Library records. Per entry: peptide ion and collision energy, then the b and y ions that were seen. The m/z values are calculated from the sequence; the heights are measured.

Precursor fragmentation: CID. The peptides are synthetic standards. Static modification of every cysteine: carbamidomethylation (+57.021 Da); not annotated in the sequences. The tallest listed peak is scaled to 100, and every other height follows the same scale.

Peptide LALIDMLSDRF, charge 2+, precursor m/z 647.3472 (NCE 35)
<pre>
pic 564.808 / 100 [b10(2+)]
pic 883.398 / 60 [y7]
pic 524.246 / 49 [y4]
pic 637.330 / 28 [y5]
pic 555.287 / 27 [y9(2+)]
pic 770.448 / 23 [b7]
pic 996.482 / 23 [y8]
pic 298.213 / 18 [b3]
pic 768.371 / 15 [y6]
pic 411.297 / 14 [b4]
pic 1109.566 / 14 [y9]
pic 437.214 / 13 [y3]
pic 1128.608 / 11 [b10]
pic 526.324 / 11 [b5]
pic 657.364 / 11 [b6]
pic 322.187 / 6 [y2]
pic 857.480 / 5 [b8]
pic 590.805 / 4 [y10(2+)]
pic 972.507 / 3 [b9]
pic 1180.603 / 2 [y10]
pic 185.128 / 2 [b2]
pic 442.203 / 1 [y7(2+)]
</pre>

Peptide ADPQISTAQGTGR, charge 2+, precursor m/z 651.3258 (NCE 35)
<pre>
pic 558.294 / 100 [y11(2+)]
pic 777.385 / 24 [y8]
pic 525.267 / 18 [b5]
pic 390.210 / 7 [y4]
pic 912.442 / 5 [b9]
pic 890.469 / 5 [y9]
pic 518.268 / 5 [y5]
pic 690.353 / 5 [y7]
pic 784.384 / 5 [b8]
pic 589.305 / 5 [y6]
pic 612.299 / 4 [b6]
pic 713.346 / 3 [b7]
pic 412.183 / 2 [b4]
pic 1070.511 / 2 [b11]
pic 232.140 / 1 [y2]
pic 969.464 / 1 [b10]
pic 615.807 / 1 [y12(2+)]
pic 333.188 / 1 [y3]
pic 1018.528 / 1 [y10]
pic 1127.533 / 1 [b12]
pic 1115.580 / 1 [y11]
pic 284.124 / 1 [b3]
pic 187.071 / 1 [b2]
</pre>

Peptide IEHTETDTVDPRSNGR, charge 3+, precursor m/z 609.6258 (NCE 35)
<pre>
pic 343.688 / 100 [y6(2+)]
pic 1141.501 / 24 [b10]
pic 501.260 / 14 [y9(2+)]
pic 724.342 / 12 [y13(2+)]
pic 792.872 / 7 [y14(2+)]
pic 673.818 / 5 [y12(2+)]
pic 826.358 / 4 [b7]
pic 380.193 / 3 [b3]
pic 686.369 / 3 [y6]
pic 433.215 / 3 [y4]
pic 900.465 / 3 [y8]
pic 481.241 / 3 [b4]
pic 589.316 / 2 [y5]
pic 1026.474 / 1 [b9]
pic 711.331 / 1 [b6]
pic 571.254 / 1 [b10(2+)]
pic 346.183 / 1 [y3]
pic 857.393 / 1 [y15(2+)]
pic 295.162 / 1 [y5(2+)]
pic 558.773 / 1 [y10(2+)]
pic 356.169 / 1 [b6(2+)]
pic 243.134 / 1 [b2]
pic 175.119 / 1 [y1]
pic 464.206 / 1 [b8(2+)]
pic 401.202 / 1 [y7(2+)]
pic 305.645 / 1 [b5(2+)]
pic 232.140 / 1 [y2]
pic 741.347 / 1 [b13(2+)]
pic 801.396 / 1 [y7]
pic 241.124 / 1 [b4(2+)]
pic 927.405 / 1 [b8]
pic 697.831 / 1 [b12(2+)]
pic 1001.512 / 1 [y9]
pic 798.368 / 1 [b14(2+)]
pic 217.111 / 1 [y4(2+)]
pic 1116.539 / 1 [y10]
pic 1346.630 / 1 [y12]
</pre>

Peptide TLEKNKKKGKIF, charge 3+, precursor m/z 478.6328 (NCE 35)
<pre>
pic 610.380 / 100 [y10(2+)]
pic 634.906 / 20 [b11(2+)]
pic 464.287 / 18 [y4]
pic 592.382 / 15 [y5]
pic 578.364 / 14 [b10(2+)]
pic 421.758 / 10 [b7(2+)]
pic 545.858 / 10 [y9(2+)]
pic 215.139 / 8 [b2]
pic 360.742 / 8 [y6(2+)]
pic 166.086 / 7 [y1]
pic 666.922 / 6 [y11(2+)]
pic 714.414 / 4 [b6]
pic 279.170 / 3 [y2]
pic 407.265 / 2 [y3]
pic 424.789 / 2 [y7(2+)]
pic 720.477 / 2 [y6]
pic 485.806 / 1 [b8(2+)]
pic 344.182 / 1 [b3]
pic 586.320 / 1 [b5]
pic 296.694 / 1 [y5(2+)]
pic 842.509 / 1 [b7]
pic 357.711 / 1 [b6(2+)]
pic 962.615 / 1 [y8]
pic 514.317 / 1 [b9(2+)]
pic 970.604 / 1 [b8]
pic 848.572 / 1 [y7]
pic 481.811 / 1 [y8(2+)]
</pre>

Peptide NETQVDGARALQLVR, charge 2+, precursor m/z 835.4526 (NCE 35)
<pre>
pic 492.309 / 100 [y9(2+)]
pic 713.910 / 33 [y13(2+)]
pic 983.611 / 12 [y9]
pic 699.451 / 9 [y6]
pic 1495.786 / 7 [b14]
pic 628.414 / 4 [y5]
pic 687.294 / 3 [b6]
pic 515.330 / 3 [y4]
pic 1155.575 / 2 [b11]
pic 1283.634 / 2 [b12]
pic 778.431 / 2 [y14(2+)]
pic 971.454 / 2 [b9]
pic 1396.718 / 2 [b13]
pic 387.271 / 2 [y3]
pic 549.823 / 1 [y10(2+)]
pic 642.321 / 1 [b12(2+)]
pic 572.267 / 1 [b5]
pic 473.199 / 1 [b4]
pic 663.386 / 1 [y12(2+)]
pic 1042.491 / 1 [b10]
pic 345.140 / 1 [b3]
pic 599.357 / 1 [y11(2+)]
pic 244.093 / 1 [b2]
pic 1098.638 / 1 [y10]
pic 698.863 / 1 [b13(2+)]
pic 274.187 / 1 [y2]
pic 748.397 / 1 [b14(2+)]
pic 744.316 / 1 [b7]
pic 815.353 / 1 [b8]
pic 578.291 / 1 [b11(2+)]
pic 463.798 / 1 [y8(2+)]
pic 926.589 / 1 [y8]
pic 428.280 / 1 [y7(2+)]
pic 855.552 / 1 [y7]
pic 486.231 / 1 [b9(2+)]
pic 1197.706 / 1 [y11]
pic 1426.812 / 1 [y13]
pic 1325.765 / 1 [y12]
pic 1555.855 / 1 [y14]
</pre>

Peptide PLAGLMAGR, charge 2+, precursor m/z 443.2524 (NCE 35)
<pre>
pic 675.361 / 100 [y7]
pic 434.218 / 75 [y4]
pic 211.144 / 26 [b2]
pic 604.324 / 26 [y6]
pic 788.445 / 16 [y8]
pic 282.181 / 12 [b3]
pic 547.302 / 8 [y5]
pic 303.178 / 8 [y3]
pic 583.327 / 5 [b6]
pic 452.287 / 5 [b5]
pic 339.203 / 5 [b4]
pic 175.119 / 4 [y1]
pic 232.140 / 3 [y2]
pic 654.364 / 3 [b7]
pic 274.155 / 2 [y5(2+)]
pic 711.386 / 2 [b8]
pic 338.184 / 1 [y7(2+)]
</pre>

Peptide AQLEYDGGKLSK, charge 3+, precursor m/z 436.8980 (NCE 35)
<pre>
pic 555.295 / 100 [y10(2+)]
pic 498.753 / 15 [y9(2+)]
pic 200.103 / 11 [b2]
pic 295.187 / 3 [y6(2+)]
pic 313.187 / 3 [b3]
pic 589.367 / 1 [y6]
pic 532.345 / 1 [y5]
pic 619.325 / 1 [y11(2+)]
pic 867.457 / 1 [y8]
pic 720.320 / 1 [b6]
pic 352.701 / 1 [y7(2+)]
pic 475.324 / 1 [y4]
pic 704.394 / 1 [y7]
pic 434.232 / 1 [y8(2+)]
pic 347.229 / 1 [y3]
pic 442.230 / 1 [b4]
pic 266.676 / 1 [y5(2+)]
pic 605.293 / 1 [b5]
pic 581.791 / 1 [b11(2+)]
pic 147.113 / 1 [y1]
pic 234.145 / 1 [y2]
pic 834.363 / 1 [b8]
pic 238.166 / 1 [y4(2+)]
pic 1075.542 / 1 [b10]
pic 996.500 / 1 [y9]
pic 481.733 / 1 [b9(2+)]
</pre>

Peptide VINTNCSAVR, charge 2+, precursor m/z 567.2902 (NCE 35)
<pre>
pic 921.421 / 100 [y8]
pic 461.214 / 52 [y8(2+)]
pic 807.378 / 27 [y7]
pic 706.330 / 23 [y6]
pic 592.287 / 19 [y5]
pic 213.160 / 18 [b2]
pic 517.756 / 12 [y9(2+)]
pic 432.257 / 9 [y4]
pic 959.461 / 9 [b9]
pic 542.293 / 9 [b5]
pic 428.250 / 7 [b4]
pic 327.203 / 6 [b3]
pic 274.187 / 5 [y2]
pic 175.119 / 5 [y1]
pic 345.224 / 5 [y3]
pic 702.324 / 3 [b6]
pic 789.356 / 3 [b7]
pic 860.393 / 2 [b8]
pic 1034.505 / 1 [y9]
pic 404.193 / 1 [y7(2+)]
pic 353.669 / 1 [y6(2+)]
</pre>

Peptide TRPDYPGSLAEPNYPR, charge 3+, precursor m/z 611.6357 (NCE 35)
<pre>
pic 594.288 / 100 [b11(2+)]
pic 646.331 / 64 [y5]
pic 529.767 / 53 [b10(2+)]
pic 494.248 / 33 [b9(2+)]
pic 775.373 / 29 [y6]
pic 781.368 / 28 [b14(2+)]
pic 846.410 / 23 [y7]
pic 323.669 / 14 [y5(2+)]
pic 272.172 / 9 [y2]
pic 874.405 / 8 [b8]
pic 480.251 / 6 [y8(2+)]
pic 987.489 / 5 [b9]
pic 1187.569 / 5 [b11]
pic 633.299 / 5 [b5]
pic 437.706 / 3 [b8(2+)]
pic 600.804 / 3 [y11(2+)]
pic 1058.526 / 3 [b10]
pic 388.190 / 3 [y6(2+)]
pic 699.836 / 2 [b13(2+)]
pic 549.278 / 2 [y4]
pic 435.235 / 2 [y3]
pic 788.376 / 2 [y14(2+)]
pic 423.709 / 2 [y7(2+)]
pic 642.815 / 2 [b12(2+)]
pic 829.894 / 2 [b15(2+)]
pic 523.767 / 2 [y9(2+)]
pic 959.495 / 1 [y8]
pic 787.373 / 1 [b7]
pic 258.156 / 1 [b2]
pic 682.336 / 1 [y12(2+)]
pic 365.680 / 1 [b6(2+)]
pic 470.236 / 1 [b4]
pic 394.190 / 1 [b7(2+)]
pic 1103.548 / 1 [y10]
pic 218.121 / 1 [y3(2+)]
pic 175.119 / 1 [y1]
pic 355.209 / 1 [b3]
pic 1046.526 / 1 [y9]
pic 739.849 / 1 [y13(2+)]
pic 552.278 / 1 [y10(2+)]
pic 275.143 / 1 [y4(2+)]
pic 317.153 / 1 [b5(2+)]
pic 1200.601 / 1 [y11]
</pre>